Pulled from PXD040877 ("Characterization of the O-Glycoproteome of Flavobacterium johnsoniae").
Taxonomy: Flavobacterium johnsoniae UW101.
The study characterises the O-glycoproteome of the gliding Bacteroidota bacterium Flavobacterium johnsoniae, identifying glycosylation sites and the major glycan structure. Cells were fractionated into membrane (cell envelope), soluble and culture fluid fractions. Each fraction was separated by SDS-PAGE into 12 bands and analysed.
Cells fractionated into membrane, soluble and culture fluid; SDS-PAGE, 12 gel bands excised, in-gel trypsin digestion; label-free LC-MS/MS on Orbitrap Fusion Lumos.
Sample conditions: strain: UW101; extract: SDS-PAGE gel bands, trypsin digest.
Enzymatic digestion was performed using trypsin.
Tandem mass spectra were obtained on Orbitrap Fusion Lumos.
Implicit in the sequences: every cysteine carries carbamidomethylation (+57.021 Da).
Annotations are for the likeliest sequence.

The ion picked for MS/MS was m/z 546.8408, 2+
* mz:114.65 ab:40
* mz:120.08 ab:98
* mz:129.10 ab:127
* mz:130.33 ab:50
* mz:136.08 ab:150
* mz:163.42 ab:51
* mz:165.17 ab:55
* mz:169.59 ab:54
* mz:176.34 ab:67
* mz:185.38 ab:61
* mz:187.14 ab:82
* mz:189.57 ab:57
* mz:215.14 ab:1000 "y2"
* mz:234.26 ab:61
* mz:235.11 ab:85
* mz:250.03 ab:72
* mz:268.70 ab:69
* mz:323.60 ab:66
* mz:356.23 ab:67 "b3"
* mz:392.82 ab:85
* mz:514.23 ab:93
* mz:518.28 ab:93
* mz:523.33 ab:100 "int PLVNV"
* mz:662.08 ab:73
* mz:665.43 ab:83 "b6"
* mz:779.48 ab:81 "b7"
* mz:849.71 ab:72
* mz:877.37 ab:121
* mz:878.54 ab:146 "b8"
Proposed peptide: KVQPLVNVPV - 80%
Observed mass: 1091.667 Da